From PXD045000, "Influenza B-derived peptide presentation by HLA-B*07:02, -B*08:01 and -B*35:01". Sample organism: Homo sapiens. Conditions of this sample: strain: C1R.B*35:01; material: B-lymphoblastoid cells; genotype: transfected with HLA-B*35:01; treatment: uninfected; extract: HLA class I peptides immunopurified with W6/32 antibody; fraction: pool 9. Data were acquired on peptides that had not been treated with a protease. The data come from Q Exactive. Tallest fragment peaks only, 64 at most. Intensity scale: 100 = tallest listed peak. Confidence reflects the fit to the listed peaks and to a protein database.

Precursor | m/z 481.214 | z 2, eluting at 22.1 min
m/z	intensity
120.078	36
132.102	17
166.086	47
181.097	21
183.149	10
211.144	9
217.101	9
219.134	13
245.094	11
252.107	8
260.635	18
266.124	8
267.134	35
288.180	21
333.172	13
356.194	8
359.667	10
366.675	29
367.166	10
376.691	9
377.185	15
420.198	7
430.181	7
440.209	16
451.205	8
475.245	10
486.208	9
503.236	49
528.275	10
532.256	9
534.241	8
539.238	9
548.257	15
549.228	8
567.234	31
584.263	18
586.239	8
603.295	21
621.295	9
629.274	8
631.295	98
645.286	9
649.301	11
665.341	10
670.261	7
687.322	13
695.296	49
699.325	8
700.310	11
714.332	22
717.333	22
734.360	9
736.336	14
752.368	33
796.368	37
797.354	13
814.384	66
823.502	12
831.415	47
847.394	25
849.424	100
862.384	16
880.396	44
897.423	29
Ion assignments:
m/z 166.086: y(1)+
m/z 267.134: y(2)+
m/z 532.256: y(4)+
m/z 717.333: y(6)+
m/z 814.384: y(7)+
m/z 245.094: b(2)+
m/z 430.181: b(4)+
m/z 567.234: b(5)+
m/z 695.296: b(6)+
m/z 377.185: y(3)-H2O+
m/z 629.274: y(5)-NH3+
m/z 699.325: y(6)-H2O+
m/z 700.310: y(6)-NH3+
m/z 796.368: y(7)-H2O+
m/z 797.354: y(7)-NH3+
m/z 181.097: b(2)-CH4SO+
m/z 503.236: b(5)-CH4SO+
m/z 549.228: b(5)-H2O+
m/z 631.295: b(6)-CH4SO+
m/z 217.101: a(2)+
m/z 539.238: a(5)+
m/z 420.198: int(PANH)
m/z 451.205: int(ANHQ)
m/z 548.257: int(PANHQ)
m/z 649.301: int(PANHQT)
Candidates:
1. M[+15.9949]PANHQTF, probability 0.99
Formula: C41H60N12O13S
Monoisotopic mass: 960.4124 Da
Bond coverage: 6 of 7
Organism: Homo sapiens
Probably co-isolated: LPSHATHSL (2+, m/z 481.76): y(1)+ 132.102, b(2)+ 211.144, y(2)+ 219.134, y(3)+ 356.194, y(5)+ 528.275, y(6)+ 665.341, y(7)+ 752.368, b(8)+ 831.415, y(8)+ 849.424